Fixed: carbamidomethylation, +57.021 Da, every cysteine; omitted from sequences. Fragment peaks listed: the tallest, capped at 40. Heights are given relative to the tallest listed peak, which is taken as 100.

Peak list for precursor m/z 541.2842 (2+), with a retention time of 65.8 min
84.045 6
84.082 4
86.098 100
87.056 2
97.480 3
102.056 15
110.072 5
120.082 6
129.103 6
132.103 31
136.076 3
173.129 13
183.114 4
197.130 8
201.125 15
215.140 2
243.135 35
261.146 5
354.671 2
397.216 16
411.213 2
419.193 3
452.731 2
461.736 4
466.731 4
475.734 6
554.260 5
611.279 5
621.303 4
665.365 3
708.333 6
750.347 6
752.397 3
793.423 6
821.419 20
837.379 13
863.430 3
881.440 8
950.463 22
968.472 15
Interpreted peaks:
ion	m/z
y(1)	132.103
y(2)	261.146
y(6)	665.365
y(7)	752.397
y(8)	881.440
y(9)	968.472
b(2)	201.125
b(5)	554.260
b(6)	611.279
b(7)	708.333
b(7)^2	354.671
b(8)	821.419
b(8)^2	411.213
b(9)	950.463
b(9)^2	475.734
y(2)-H2O	243.135
y(8)-H2O	863.430
b(2)-H2O	183.114
b(9)-H2O^2	466.731
a(2)	173.129
a(8)	793.423
immonium E-H2O	84.045
immonium L/I	86.098
immonium E	102.056
immonium H	110.072
Best hit: LSESHGPLEL, probability 0.99
Modified residues: none; Calculated mass: 1080.5451 Da; Intensity explained: 80%; Backbone bonds with an ion: 9 of 9; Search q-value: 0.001; Precursor neutral mass: 1080.554 Da

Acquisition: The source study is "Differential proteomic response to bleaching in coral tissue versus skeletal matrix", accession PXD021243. Sample details: organism: Montipora capitata; material: skeletal matrix; treatment: non-bleached. The protease used was trypsin. Fragmentation was carried out by HCD, with Q Exactive as the instrument.